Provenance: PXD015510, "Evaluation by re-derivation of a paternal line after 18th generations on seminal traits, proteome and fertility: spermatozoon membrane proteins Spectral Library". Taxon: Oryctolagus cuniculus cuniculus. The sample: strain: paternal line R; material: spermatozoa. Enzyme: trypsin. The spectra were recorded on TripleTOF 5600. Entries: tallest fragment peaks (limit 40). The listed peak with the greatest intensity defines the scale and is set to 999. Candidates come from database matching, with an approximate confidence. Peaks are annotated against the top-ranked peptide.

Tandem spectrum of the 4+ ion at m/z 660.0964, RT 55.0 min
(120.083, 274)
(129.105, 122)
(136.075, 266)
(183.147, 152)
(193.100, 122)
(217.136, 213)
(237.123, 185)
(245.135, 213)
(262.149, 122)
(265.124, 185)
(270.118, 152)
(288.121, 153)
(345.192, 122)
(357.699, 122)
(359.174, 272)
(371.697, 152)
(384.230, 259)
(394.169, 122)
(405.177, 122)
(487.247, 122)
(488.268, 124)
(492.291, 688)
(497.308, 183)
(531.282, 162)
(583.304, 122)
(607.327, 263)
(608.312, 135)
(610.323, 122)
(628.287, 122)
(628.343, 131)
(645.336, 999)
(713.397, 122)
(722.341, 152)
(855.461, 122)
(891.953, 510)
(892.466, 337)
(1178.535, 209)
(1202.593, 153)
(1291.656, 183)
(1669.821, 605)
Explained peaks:
* 492.291 = y4
* 607.327 = y5 +D
* 722.341 = y6 +D
* 610.323 = y10^2
* 1669.821 = y14
* 891.953 = y15^2 +L
* 384.230 = b4
* 531.282 = b5 +F
* 645.336 = b6 +N
* 371.697 = b7^2 +P
* 855.461 = b8 +L
* 628.343 = b12^2
* 1202.593 = y10-NH3
* 288.121 = int GET
* 120.083 = F immonium
* 136.075 = Y immonium
ID: TGKPFNPLLGETYELVRDDLGFR (secure, 99%)
Modified residues: none
Precursor mass error: -1.3 ppm
Residues whose order the peaks leave open: T1-P4, G10-T12, E14-R17, L20-R23